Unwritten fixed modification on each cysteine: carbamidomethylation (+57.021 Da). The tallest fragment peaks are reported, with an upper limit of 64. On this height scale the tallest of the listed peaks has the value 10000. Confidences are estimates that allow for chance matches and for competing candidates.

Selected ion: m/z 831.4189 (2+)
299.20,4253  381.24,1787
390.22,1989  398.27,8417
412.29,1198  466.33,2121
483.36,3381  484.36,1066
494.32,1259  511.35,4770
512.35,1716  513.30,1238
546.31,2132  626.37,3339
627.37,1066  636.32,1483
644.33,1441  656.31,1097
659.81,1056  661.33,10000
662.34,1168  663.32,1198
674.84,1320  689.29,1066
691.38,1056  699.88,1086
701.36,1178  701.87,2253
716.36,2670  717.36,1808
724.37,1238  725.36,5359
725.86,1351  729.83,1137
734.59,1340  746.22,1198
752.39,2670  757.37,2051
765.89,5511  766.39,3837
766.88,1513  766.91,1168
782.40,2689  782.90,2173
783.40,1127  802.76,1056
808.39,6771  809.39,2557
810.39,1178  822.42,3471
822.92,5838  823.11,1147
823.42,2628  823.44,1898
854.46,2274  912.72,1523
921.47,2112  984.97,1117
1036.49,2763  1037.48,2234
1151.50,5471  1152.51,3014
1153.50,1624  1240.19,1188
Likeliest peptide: VLANIDDLFDREEL 0.99
Calculated monoisotopic mass: 1660.8308 Da
Precursor error: -4.6 ppm
Explained intensity: 55%
Bond coverage: 10 of 13
Protein's organism: Homo sapiens
Order not fixed by the main ion series: V1-L2, A3-N4
Peaks accounted for: 661.33 y5, 398.27 b4, 808.39 y6, 765.89 b13++, 1151.50 y9, 725.36 y12++, 511.35 b5, 822.42 precursor-H2O++, 483.36 a5, 626.37 b6, 1152.51 y9 isotope, 1036.49 y8, 809.39 y6 isotope, 854.46 b8, 1037.48 y8 isotope, 546.31 y4, 921.47 y7, 390.22 y3, 381.24 b4-NH3, 512.35 b5 isotope, 644.33 y5-NH3, 494.32 b5-NH3, 724.37 b7-NH3, 662.34 y5 isotope, 627.37 b6 isotope

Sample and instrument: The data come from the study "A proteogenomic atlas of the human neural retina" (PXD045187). Organism of origin: Homo sapiens. Experimental condition: material: neural retina; clinical group: healthy (no visual impairment). Proteins were proteolysed with chymotrypsin. For these measurements the instrument was timsTOF Pro 2. Fragment masses are of low resolution, good to about 0.5 m/z.